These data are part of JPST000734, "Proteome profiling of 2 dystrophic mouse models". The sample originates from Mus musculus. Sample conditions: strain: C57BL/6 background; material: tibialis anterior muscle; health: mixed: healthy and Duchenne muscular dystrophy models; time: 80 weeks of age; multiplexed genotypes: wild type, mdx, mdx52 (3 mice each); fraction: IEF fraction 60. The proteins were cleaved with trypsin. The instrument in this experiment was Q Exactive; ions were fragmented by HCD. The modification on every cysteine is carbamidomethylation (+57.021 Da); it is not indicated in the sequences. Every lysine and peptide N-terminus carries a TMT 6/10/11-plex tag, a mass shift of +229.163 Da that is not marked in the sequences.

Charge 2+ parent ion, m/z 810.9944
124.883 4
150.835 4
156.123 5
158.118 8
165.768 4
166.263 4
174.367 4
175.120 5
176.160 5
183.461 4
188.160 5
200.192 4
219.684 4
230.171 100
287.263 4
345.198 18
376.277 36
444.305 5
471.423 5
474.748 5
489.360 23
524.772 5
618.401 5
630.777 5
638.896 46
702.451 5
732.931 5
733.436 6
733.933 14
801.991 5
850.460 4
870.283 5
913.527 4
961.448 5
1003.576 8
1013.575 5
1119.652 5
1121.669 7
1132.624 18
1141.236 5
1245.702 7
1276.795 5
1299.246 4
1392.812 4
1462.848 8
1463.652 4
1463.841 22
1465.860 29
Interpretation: DKTAEEIK 95%
Mods: only the fixed ones
Molecular formula: C63[13C]12H128N13[15N]3O22
Backbone bonds with an ion: 5 of 7
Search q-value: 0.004
Protein: ATP synthase mitochondrial F1 complex assembly factor 1 (Atpaf1, Q811I0)
Residues: 151-158
Measured neutral mass: 1619.974 Da
Residues the ladder does not order: T3-E5
Peak labels:
tag ion: 230.171
y(7)(2+): 638.896
y(1): 376.277
y(2): 489.360
b(1): 345.198
b(6): 1132.624
b(5): 1003.576
b(7): 1245.702
y(7): 1276.795
b(2): 702.451
y(3): 618.401
parent-18(2+): 801.991